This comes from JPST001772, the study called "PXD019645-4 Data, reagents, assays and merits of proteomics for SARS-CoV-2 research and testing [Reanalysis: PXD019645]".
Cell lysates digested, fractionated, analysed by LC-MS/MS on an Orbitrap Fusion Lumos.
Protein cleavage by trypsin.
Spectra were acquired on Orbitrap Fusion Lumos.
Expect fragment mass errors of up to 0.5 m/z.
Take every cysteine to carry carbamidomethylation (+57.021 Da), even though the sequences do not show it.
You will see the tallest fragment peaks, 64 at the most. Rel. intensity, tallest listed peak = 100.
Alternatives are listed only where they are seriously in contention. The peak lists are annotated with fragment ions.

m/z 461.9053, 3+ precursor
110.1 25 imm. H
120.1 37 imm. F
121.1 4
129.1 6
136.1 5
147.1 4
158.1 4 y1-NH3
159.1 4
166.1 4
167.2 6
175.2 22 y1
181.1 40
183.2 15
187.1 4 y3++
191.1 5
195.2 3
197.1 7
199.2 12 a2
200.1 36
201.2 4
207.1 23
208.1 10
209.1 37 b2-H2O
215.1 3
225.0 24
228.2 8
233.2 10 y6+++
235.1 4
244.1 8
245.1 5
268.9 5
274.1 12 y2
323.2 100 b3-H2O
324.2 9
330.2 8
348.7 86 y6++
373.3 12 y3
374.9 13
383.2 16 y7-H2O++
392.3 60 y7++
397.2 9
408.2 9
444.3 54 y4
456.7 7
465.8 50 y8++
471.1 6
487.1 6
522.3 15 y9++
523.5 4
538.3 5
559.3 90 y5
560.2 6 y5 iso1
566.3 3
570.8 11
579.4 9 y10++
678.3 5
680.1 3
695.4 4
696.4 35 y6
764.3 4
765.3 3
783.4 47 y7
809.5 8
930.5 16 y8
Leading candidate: EPNLFSHDAVVR
Match confidence: confident
Chemical formula: C61H94N18O19
Calculated monoisotopic mass: 1382.6943 Da
Bond coverage: 10 of 11
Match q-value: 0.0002
Residues whose order the peaks leave open: E1-P2